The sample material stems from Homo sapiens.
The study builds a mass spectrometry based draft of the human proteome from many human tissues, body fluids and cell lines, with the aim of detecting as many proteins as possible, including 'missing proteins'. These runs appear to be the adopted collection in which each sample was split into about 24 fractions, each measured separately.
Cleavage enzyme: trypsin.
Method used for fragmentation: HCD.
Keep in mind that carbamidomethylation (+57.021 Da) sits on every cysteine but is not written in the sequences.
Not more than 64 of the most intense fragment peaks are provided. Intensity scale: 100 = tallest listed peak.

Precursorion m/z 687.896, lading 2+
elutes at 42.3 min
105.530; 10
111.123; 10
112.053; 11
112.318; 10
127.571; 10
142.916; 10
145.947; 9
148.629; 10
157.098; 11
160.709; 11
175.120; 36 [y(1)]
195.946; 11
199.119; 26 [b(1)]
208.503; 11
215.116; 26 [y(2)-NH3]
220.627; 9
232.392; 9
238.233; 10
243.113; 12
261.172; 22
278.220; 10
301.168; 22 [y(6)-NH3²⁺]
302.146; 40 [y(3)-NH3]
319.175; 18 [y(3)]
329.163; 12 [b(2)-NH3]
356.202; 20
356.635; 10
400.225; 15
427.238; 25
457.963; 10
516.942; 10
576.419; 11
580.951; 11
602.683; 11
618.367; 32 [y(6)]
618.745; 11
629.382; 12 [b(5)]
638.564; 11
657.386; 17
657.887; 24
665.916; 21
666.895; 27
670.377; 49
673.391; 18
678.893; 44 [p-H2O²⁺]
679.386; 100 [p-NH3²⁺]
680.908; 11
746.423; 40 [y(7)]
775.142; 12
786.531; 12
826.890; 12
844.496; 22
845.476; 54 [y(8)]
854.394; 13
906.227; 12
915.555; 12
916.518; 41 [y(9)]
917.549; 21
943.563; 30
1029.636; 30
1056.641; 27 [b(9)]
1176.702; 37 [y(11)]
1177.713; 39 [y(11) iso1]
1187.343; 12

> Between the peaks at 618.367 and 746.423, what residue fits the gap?
The residue mass of glutamine (Q) is 128.059, which matches the gap of 128.056.

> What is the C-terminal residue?
Arginine, symbol R.

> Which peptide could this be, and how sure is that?
1) (+42.01)-RFLAVQSVISGR - 99%

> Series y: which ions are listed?
y1, y3, y6, y7, y8, y9 and y11.

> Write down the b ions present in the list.
b1, b5 and b9.

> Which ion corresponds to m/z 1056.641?
The ion b(9) accounts for m/z 1056.641: the first 9 residues (RFLAVQSVI), charge 1+.